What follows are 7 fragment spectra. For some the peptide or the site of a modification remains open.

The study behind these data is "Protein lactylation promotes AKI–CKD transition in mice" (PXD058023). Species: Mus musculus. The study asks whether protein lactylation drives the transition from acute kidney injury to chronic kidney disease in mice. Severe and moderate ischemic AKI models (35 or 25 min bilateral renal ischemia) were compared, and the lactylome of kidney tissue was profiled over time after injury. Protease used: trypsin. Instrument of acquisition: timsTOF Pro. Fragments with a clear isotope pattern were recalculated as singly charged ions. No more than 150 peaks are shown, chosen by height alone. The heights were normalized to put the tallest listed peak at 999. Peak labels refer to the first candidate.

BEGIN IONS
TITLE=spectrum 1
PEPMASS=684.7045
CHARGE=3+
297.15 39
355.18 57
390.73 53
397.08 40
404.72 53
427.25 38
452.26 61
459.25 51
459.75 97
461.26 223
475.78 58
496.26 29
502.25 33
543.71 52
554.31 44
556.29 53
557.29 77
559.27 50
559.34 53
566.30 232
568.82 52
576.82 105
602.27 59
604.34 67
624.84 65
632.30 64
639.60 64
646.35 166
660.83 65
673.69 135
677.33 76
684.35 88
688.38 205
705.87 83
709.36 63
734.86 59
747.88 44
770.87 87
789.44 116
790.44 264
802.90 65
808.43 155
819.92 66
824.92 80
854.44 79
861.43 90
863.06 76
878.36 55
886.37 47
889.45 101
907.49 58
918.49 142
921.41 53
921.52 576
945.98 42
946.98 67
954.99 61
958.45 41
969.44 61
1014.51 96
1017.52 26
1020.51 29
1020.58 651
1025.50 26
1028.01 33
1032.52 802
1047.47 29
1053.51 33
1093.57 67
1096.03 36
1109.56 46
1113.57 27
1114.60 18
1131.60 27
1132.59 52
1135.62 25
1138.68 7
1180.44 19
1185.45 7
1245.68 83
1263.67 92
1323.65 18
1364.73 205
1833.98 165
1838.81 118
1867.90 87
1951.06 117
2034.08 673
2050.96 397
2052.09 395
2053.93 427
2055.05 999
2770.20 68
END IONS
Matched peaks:
b4-H2O: 297.15
b8++: 355.18
b9++: 404.72
b10-H2O++: 452.26
y8++: 459.25
b10++: 461.26
y10-H2O++: 557.29
y5: 559.34
y10++: 566.30
y6: 688.38
b8: 709.36
y7: 789.44
b9: 808.43
b17++: 861.43
b10: 921.52
y18-NH3++: 946.98
y9-H2O: 1014.51
b11: 1020.58
y9: 1032.52
y10-H2O: 1113.57
y10: 1131.60
b12: 1135.62
b13-H2O: 1245.68
b13: 1263.67
b14: 1364.73
precursor: 2052.09
Top hit: AAATGHTVVLVDQTEDILAK
How sure: 90%
Monoisotopic mass: 2051.0899 Da | Intensity explained: 41% | From protein: Hydroxyacyl-coenzyme A dehydrogenase, mitochondrial (Hadh, Q61425) | Location: 46-65

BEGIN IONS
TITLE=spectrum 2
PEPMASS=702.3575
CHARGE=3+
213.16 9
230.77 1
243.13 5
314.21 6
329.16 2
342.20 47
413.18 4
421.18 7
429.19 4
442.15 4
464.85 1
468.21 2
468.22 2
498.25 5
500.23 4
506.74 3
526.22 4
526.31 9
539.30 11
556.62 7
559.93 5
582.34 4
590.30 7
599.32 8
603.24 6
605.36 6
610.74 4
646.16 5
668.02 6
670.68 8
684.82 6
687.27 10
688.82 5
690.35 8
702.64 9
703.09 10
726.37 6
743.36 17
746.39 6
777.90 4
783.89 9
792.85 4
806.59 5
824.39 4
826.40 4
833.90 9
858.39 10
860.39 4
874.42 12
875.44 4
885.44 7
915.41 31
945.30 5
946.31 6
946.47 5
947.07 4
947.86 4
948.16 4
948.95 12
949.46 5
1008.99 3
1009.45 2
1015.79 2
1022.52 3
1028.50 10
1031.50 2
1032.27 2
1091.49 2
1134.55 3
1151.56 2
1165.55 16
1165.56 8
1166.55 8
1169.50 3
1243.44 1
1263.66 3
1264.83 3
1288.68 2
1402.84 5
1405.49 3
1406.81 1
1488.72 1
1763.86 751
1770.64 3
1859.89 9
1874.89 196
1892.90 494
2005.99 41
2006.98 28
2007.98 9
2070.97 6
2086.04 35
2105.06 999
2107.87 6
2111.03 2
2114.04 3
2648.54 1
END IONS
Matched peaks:
b2: 213.16
a3: 314.21
b3: 342.20
y7-NH3++: 421.18
y4: 526.31
int. PTWK(hib): 599.32
y11++: 690.35
y6: 743.36
y13++: 833.90
y7: 858.39
y8: 915.41
y9: 1028.50
y10: 1165.55
y10 iso1: 1166.55
y14: 1763.86
y15-H2O: 1874.89
y15: 1892.90
y16: 2005.99
y16 iso1: 2006.98
y16 iso2: 2007.98
precursor: 2105.06
Top hit: VLEPTWK(hib)HIGDGC(cam)HLTR
How sure: 35%

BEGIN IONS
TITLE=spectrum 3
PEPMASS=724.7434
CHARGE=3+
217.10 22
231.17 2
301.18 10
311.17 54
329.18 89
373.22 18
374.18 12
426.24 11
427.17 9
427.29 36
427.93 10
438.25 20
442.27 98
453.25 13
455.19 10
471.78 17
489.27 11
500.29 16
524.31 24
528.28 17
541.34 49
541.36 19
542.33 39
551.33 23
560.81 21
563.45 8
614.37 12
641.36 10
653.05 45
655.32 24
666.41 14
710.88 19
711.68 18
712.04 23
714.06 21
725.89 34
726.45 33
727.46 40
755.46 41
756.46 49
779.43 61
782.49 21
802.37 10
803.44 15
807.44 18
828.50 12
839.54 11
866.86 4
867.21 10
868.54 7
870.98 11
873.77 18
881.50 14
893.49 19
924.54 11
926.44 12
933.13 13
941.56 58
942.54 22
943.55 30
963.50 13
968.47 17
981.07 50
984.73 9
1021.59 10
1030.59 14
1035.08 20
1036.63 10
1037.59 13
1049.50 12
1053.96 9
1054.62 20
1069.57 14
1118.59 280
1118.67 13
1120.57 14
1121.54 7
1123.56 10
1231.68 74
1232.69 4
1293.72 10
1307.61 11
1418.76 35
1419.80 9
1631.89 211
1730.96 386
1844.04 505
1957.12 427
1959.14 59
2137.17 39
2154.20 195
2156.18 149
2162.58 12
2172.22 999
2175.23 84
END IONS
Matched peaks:
a3: 301.18
b3-H2O: 311.17
b3: 329.18
int. LVK(hib): 427.29
y4: 438.25
b4: 442.27
int. LPQN: 453.25
int. PQND: 455.19
int. VK(hib)W: 500.29
b5-NH3: 524.31
b5: 541.34
y5: 551.33
y16+++: 653.05
b6: 755.46
y7: 779.43
y13-H2O++: 807.44
y8: 893.49
b7: 941.56
b8-H2O: 1036.63
b8-NH3: 1037.59
b8: 1054.62
y10: 1118.59
y11: 1231.68
y11 iso1: 1232.69
y13: 1631.89
y14: 1730.96
y15: 1844.04
y16: 1957.12
precursor: 2172.22
Top hit: NTILVK(hib)WLPQNDLLGHPK
How sure: 90%
Monoisotopic mass: 2171.2103 Da | Intensity explained: 70%

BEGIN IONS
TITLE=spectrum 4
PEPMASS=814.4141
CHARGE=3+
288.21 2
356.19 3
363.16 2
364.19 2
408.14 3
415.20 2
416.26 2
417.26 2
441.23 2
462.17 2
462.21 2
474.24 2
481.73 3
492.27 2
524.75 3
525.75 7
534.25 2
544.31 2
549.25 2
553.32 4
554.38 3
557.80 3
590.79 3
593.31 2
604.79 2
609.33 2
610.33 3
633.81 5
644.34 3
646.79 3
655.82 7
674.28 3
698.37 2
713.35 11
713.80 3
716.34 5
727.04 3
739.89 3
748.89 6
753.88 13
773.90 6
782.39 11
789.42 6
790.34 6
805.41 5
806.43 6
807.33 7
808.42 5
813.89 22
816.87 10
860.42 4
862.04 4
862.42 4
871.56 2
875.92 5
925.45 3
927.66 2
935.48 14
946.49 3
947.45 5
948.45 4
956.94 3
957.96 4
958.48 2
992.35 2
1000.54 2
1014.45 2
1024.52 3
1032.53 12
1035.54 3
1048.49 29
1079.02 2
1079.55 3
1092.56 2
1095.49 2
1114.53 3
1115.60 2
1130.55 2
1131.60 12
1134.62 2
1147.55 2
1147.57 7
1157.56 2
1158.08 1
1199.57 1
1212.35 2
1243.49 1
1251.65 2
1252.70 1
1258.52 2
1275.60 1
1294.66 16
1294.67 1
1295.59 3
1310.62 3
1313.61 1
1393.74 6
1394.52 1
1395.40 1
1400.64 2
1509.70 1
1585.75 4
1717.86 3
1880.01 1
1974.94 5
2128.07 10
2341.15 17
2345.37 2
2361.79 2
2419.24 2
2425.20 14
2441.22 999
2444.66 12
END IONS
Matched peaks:
y3: 416.26
y7++: 474.24
y8++: 524.75
y4: 553.32
y10++: 655.82
y5: 713.35
y12++: 753.88
b7-NH3: 789.42
b7: 806.43
precursor-H2O+++: 808.42
y6: 860.42
b8: 935.48
y7: 947.45
b9: 1032.53
y8: 1048.49
y9-NH3: 1130.55
b10: 1131.60
y9: 1147.57
b11: 1294.66
y10: 1310.62
b12: 1393.74
precursor: 2441.22
Top hit: K(hib)GTSAFKEPVYVTSFC(cam)HQLR
How sure: 20%
Not ruled out: KGTSAFK(hib)EPVYVTSFC(cam)HQLR 20%
The site of the modification is ambiguous.

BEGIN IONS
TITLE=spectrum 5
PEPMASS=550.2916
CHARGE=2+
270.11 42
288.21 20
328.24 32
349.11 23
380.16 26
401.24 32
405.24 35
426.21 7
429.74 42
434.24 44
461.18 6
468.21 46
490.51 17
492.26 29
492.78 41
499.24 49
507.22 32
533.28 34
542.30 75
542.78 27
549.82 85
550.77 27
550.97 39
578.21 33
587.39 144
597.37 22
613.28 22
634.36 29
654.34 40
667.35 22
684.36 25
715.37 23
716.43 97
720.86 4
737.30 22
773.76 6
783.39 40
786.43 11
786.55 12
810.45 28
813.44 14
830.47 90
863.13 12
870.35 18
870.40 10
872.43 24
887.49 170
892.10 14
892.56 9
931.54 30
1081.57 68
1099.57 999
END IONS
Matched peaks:
b3: 270.11
y2: 288.21
y8++: 492.78
y4: 587.39
y5: 716.43
y6-NH3: 813.44
y6: 830.47
y7: 887.49
precursor: 1099.57
Top hit: DPGNEVK(lac)LR
How sure: 75%

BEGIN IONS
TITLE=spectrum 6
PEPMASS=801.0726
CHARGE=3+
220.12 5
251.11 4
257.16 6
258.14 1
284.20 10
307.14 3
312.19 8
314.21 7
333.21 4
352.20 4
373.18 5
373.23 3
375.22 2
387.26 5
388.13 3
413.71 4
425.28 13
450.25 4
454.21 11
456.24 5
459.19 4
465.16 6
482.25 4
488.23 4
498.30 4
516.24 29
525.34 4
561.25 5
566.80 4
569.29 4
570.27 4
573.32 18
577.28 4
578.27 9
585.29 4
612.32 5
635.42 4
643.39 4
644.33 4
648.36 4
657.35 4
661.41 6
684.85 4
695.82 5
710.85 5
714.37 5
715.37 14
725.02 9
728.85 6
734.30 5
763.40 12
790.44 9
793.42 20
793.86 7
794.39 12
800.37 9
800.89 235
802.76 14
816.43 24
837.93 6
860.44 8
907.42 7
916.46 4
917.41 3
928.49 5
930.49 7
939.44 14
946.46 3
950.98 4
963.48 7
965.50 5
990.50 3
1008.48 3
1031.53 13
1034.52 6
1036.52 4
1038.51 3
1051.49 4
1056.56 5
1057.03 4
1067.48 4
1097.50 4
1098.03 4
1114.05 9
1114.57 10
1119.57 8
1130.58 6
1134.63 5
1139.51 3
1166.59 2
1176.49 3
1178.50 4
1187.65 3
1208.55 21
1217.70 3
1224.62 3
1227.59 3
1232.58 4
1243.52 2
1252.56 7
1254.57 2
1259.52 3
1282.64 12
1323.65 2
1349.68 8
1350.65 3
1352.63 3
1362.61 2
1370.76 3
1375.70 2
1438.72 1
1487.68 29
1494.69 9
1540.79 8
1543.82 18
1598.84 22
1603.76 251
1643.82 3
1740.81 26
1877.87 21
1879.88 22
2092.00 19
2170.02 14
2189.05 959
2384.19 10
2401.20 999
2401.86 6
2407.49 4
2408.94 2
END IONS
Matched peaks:
int. PK(hib)-CO: 284.20
int. PK(hib): 312.19
int. K(hib)H: 352.20
y8++: 482.25
y4: 516.24
b5-H2O: 643.39
y5: 644.33
b5: 661.41
b12-H2O++: 710.85
y6: 715.37
b6: 790.44
y7: 816.43
y16++: 939.44
y8-NH3: 946.46
y8: 963.48
y9: 1034.52
b19++: 1114.05
b9: 1119.57
y11: 1282.64
b11-H2O: 1349.68
b11-NH3: 1350.65
b12: 1438.72
y15: 1740.81
y16: 1877.87
y17: 2092.00
y18: 2189.05
precursor: 2401.20
Top hit: LVPK(hib)HEEEAFTAFTAKPEDR
How sure: 35%

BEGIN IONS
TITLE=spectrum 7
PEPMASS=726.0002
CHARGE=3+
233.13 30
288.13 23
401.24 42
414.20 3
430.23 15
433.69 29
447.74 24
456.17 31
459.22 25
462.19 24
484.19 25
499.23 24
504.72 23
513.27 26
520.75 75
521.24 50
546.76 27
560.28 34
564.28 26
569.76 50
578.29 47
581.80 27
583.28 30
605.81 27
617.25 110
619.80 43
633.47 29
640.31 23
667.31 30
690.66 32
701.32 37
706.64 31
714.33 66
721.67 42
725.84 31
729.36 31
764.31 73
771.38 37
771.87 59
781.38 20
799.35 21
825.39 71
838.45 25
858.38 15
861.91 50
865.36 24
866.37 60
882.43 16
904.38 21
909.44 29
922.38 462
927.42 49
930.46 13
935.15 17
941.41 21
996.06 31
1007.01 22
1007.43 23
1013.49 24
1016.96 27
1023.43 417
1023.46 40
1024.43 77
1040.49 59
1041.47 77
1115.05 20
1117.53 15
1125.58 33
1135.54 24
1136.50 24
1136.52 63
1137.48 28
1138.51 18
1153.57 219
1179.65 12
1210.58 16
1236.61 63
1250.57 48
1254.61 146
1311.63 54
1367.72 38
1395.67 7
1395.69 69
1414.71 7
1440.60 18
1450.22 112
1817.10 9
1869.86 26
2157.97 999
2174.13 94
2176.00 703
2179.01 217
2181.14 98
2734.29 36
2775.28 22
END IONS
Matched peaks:
int. TNLT: 430.23
b4: 484.19
b9++: 520.75
y4: 617.25
y11-H2O++: 667.31
y5: 764.31
b14-H2O++: 771.38
b14-NH3++: 771.87
b7: 825.39
y7-CH4SO: 858.38
b15++: 861.91
y6: 865.36
y15++: 882.43
y7-H2O: 904.38
y7: 922.38
y8: 1023.43
b9-NH3: 1023.46
y8 iso1: 1024.43
b9: 1040.49
a10: 1125.58
b10-H2O: 1135.54
y9: 1136.52
b10: 1153.57
b11-H2O: 1236.61
y10: 1250.57
b11: 1254.61
b12: 1311.63
b13-NH3: 1395.67
b16: 1869.86
precursor: 2176.00
Top hit: GW(diox)HAVIETNLTGTFYM(ox)C(cam)K
How sure: 85%
Monoisotopic mass: 2174.9765 Da | Intensity explained: 48% | From protein: Peroxisomal trans-2-enoyl-CoA reductase (Pecr, Q99MZ7) | Location: 123-140